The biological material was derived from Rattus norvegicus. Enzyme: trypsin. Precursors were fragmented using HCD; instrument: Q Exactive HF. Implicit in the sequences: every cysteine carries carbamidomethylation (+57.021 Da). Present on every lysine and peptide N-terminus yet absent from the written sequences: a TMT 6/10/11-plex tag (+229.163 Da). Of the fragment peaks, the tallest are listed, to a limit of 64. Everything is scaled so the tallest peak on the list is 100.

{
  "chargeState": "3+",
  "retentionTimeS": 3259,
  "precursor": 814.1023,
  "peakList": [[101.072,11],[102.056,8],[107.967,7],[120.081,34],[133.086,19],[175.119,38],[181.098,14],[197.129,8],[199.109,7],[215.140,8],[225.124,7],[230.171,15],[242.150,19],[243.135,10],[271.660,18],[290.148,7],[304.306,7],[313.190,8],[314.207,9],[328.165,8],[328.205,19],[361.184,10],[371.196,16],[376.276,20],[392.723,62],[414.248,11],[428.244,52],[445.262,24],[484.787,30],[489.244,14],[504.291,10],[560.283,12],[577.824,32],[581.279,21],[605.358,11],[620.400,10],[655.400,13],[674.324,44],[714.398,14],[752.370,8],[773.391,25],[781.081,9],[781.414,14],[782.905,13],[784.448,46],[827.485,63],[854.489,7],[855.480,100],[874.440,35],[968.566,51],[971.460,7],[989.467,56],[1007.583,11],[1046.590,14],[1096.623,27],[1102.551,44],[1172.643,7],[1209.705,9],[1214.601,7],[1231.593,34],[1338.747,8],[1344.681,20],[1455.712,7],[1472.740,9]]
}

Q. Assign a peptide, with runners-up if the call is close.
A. TNPLEAIQLELDTVNAQADR (prob. 99%)

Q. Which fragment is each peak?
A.
immonium Q 101.072
immonium E 102.056
y(1)+ 175.119
y(3)++ 181.098
int. LE-CO 215.140
int. LE-H2O 225.124
cleaved tag 230.171
int. IQ 242.150
int. LE 243.135
y(2)+ 290.148
int. AIQ 313.190
y(3)+ 361.184
int. QLE 371.196
b(2)+ 445.262
y(4)+ 489.244
y(5)+ 560.283
b(4)+ 655.400
y(6)+ 674.324
y(7)+ 773.391
b(5)+ 784.448
a(6)+ 827.485
b(6)+ 855.480
y(8)+ 874.440
b(7)+ 968.566
y(9)-H2O+ 971.460
y(9)+ 989.467
b(8)+ 1096.623
y(10)+ 1102.551
b(9)+ 1209.705
y(11)+ 1231.593
b(10)+ 1338.747
y(12)+ 1344.681
y(13)-NH3+ 1455.712
y(13)+ 1472.740

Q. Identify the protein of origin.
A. TSPY-like 1 (Tspyl1, Q642B1), residues 171 to 190.

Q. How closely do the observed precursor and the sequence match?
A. Since the calculated m/z is 814.1009, the error works out to +1.7 ppm.